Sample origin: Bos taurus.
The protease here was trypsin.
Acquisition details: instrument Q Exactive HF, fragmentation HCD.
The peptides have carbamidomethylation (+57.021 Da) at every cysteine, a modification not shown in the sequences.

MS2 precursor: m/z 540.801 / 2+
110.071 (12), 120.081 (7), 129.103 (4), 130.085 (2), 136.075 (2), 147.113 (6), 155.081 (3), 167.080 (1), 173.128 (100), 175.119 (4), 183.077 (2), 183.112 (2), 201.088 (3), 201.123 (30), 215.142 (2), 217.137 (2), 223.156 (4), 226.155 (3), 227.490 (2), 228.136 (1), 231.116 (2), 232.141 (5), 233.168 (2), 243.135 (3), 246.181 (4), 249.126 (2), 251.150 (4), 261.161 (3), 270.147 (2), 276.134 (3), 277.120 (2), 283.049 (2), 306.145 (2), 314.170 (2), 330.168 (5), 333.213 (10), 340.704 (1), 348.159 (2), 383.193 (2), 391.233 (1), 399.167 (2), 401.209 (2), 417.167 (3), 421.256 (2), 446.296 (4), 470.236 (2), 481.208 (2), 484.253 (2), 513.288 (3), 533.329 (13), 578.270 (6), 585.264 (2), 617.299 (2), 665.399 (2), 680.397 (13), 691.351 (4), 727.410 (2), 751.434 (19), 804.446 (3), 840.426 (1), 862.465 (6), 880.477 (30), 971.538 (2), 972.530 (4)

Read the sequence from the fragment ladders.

Charge 2+ and m/z 540.801 put the neutral mass of the precursor at 1079.587 Da.

For the y series, read from the C-terminus and start from water plus a proton (19.018):
y1 147.113: +128.095 = K
y2 246.181: +99.068 = V
y3 333.213: +87.032 = S
y4 446.296: +113.083 = L/I
y5 533.329: +87.033 = S
y6 680.397: +147.068 = F
y7 751.434: +71.037 = A
y8 880.477: +129.043 = E
Remaining mass between the last y ion and MH+: 200.12 = a mass that would fit L/I + S, or T + V

From the N-terminus, the b series, with one proton (1.007) as its origin:
b2 201.123: +200.116 = a mass that would fit L/I + S, or T + V
b3 330.168: +129.045 = E

That gives [200.116]EAFSLSVK; these steps do not settle the rest. L is written for L/I.

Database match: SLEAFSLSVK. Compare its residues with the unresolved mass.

The gap of 200.116 is SL, calculated 200.116.
The whole peptide comes to 1079.586 Da, against 1079.587 measured.

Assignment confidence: high, 99%
Annotation:
mz,ion
120.081,Imm-F
129.103,y1-H2O
130.085,y1-NH3
147.113,y1
173.128,a2
183.077,internal EA-H2O
183.112,b2-H2O
201.088,internal EA
201.123,b2
243.135,internal LE
246.181,y2
306.145,internal AFS
314.170,internal LEA
330.168,b3
333.213,y3
340.704,y6^2
383.193,b4-H2O
446.296,y4
533.329,y5
680.397,y6
751.434,y7
862.465,y8-H2O
880.477,y8